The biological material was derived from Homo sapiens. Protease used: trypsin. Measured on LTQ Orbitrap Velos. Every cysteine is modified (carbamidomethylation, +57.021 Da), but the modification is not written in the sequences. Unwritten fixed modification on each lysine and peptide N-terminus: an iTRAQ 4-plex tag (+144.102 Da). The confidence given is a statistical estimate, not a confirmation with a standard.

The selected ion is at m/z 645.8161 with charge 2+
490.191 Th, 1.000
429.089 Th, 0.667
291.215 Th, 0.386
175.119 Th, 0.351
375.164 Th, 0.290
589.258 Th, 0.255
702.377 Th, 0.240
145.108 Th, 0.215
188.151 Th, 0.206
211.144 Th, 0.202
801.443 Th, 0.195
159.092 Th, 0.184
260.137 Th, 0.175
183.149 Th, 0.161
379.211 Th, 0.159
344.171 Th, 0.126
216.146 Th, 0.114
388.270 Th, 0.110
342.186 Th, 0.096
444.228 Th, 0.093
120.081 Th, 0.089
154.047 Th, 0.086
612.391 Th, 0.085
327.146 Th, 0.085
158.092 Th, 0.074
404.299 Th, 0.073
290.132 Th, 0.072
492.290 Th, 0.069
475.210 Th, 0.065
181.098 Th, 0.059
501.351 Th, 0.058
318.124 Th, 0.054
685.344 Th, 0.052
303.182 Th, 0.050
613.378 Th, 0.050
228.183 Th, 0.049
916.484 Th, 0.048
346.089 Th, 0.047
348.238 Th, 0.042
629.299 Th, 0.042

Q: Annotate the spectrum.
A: 145.108 tag ion, 158.092 y1-NH3, 159.092 immonium W, 175.119 y1, 183.149 int(PL-CO), 211.144 int(PL), 260.137 b1, 342.186 int(PLM), 344.171 y2-NH3, 375.164 b2, 475.210 y3-NH3, 490.191 b3, 589.258 b4, 685.344 y5-NH3, 702.377 y5, 801.443 y6

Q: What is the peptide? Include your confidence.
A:
  DDDVPLMWR, probability 0.99

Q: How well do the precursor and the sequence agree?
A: The m/z calculates to 645.8171, so the error is -1.5 ppm.

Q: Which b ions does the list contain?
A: b1, b2, b3 and b4.

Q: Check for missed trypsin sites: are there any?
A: None were missed.